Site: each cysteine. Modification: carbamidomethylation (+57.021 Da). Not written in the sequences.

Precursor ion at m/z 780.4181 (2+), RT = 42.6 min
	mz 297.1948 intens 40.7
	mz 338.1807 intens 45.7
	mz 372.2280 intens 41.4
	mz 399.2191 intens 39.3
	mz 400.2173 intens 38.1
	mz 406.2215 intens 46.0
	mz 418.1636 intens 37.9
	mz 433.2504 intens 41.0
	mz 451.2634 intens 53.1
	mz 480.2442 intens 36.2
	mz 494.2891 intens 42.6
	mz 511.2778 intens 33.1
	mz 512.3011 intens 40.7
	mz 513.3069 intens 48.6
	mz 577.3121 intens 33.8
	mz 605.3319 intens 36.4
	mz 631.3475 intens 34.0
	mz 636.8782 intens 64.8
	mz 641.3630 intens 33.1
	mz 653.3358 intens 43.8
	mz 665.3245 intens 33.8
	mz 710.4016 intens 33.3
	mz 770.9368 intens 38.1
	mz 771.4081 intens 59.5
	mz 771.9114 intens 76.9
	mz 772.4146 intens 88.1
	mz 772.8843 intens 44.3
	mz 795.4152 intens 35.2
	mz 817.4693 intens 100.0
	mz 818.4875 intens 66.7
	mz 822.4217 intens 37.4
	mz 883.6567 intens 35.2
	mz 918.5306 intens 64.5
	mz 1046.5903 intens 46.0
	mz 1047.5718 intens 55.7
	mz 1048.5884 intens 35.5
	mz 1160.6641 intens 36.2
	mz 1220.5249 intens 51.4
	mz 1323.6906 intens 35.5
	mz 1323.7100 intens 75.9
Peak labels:
b3	338.1807
b4-H2O	433.2504
b4	451.2634
y4	480.2442
b11-H2O²⁺	605.3319
precursor-H2O²⁺	771.4081
precursor-NH3²⁺	771.9114
precursor-NH3²⁺+i	772.4146
y7	795.4152
y12	1323.7100
Call: HVTISNITLTFEGK
ID confidence: strong, 90%
Alternative assignments: none close
Modifications: none; Explained intensity: 29%; Cleavages seen: 5 of 13; Precursor neutral mass: 1558.822 Da; Order not fixed by the main ion series: H1-V2, S5-I7, T8-T10, F11-K14

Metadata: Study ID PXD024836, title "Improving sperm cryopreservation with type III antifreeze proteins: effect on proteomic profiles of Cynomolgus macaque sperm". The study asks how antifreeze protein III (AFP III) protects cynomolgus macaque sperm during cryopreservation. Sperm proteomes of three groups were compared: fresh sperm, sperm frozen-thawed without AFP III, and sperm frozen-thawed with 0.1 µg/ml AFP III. Sample conditions: organism: Macaca fascicularis; material: sperm. Cleavage enzyme: trypsin. Instrument | timsTOF Pro.